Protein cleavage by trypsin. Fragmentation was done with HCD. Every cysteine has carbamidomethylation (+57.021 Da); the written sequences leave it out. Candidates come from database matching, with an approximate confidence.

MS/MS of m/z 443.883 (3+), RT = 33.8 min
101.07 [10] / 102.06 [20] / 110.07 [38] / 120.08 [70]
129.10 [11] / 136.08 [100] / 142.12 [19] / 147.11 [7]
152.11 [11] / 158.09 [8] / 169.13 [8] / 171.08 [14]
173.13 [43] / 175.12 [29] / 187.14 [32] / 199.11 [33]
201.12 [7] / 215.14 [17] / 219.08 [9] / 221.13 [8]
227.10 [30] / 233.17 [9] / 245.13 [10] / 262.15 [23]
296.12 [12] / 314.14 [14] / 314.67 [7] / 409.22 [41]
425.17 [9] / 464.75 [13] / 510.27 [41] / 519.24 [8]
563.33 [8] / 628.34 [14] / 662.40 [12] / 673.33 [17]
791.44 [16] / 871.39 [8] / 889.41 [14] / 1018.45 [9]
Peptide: LTPESEYTFSR
Confidence in the match: 99%
Modifications: none
Intensity explained: 65%
Bonds covered: 8 of 10
Observed mass: 1328.627 Da
Fragment annotation: 102.06 = imm(E), 120.08 = imm(F), 136.08 = imm(Y), 158.09 = y1-17, 175.12 = y1, 187.14 = a2, 199.11 = int. TP, 215.14 = b2, 227.10 = int. PE, 245.13 = y2-17, 262.15 = y2, 296.12 = int. PES-18, 314.14 = int. PES, 409.22 = y3, 510.27 = y4, 673.33 = y5, 871.39 = y7-18, 889.41 = y7, 1018.45 = y8